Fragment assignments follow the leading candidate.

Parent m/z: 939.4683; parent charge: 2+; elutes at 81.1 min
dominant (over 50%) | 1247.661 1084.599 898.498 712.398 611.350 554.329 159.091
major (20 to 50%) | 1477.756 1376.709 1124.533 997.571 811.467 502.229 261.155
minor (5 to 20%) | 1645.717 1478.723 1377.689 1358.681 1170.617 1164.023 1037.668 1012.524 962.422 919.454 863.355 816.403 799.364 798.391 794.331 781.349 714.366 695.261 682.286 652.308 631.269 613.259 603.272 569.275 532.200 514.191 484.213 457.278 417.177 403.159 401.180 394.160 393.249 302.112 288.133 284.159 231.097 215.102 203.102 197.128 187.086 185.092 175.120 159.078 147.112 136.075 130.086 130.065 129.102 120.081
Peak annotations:
* 147.112 = y1
* 261.155 = y2
* 457.278 = y4
* 554.329 = y5
* 611.350 = y6
* 712.398 = y7
* 811.467 = y8
* 898.498 = y9
* 997.571 = y10
* 1084.599 = y11
* 1247.661 = y12
* 1376.709 = y13
* 1477.756 = y14
* 215.102 = b2
* 401.180 = b3
* 502.229 = b4
* 631.269 = b5
* 794.331 = b6
* 129.102 = y1-H2O
* 130.086 = y1-NH3
* 1358.681 = y13-H2O
* 484.213 = b4-H2O
* 613.259 = b5-H2O
* 863.355 = b7-H2O
* 962.422 = b8-H2O
* 603.272 = a5
* 159.078 = int. TG
* 197.128 = int. PV
* 203.102 = int. TE-CO
* 231.097 = int. TE
* 288.133 = int. WT
* 302.112 = int. DW
* 394.160 = int. TEY
* 403.159 = int. DWT
* 417.177 = int. WTE
* 532.200 = int. DWTE
* 136.075 = Y immonium
* 159.091 = W immonium
Likeliest peptide: VDWTEYSVSVTGPPVNK, very high
Mods: none | Chemical formula: C85H128N20O28 | Precursor mass error: +0.7 ppm | Explained intensity: 80% | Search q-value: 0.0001 | Order not shown by the fragments: V1-D2, P14-V15

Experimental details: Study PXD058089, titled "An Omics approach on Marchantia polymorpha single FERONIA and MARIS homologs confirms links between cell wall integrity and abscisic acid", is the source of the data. The sample material stems from Marchantia polymorpha. The sample: run type: fraction series; material: thallus with rhizoids; pooled conditions: Tak-1, Tak-2, Mpfer-1, Mpmri-1; extract: strong cation exchange fractionation; fraction: SCX fraction 6. The proteins had been digested by trypsin. Spectra were acquired by HCD fragmentation; the instrument was Q Exactive Plus.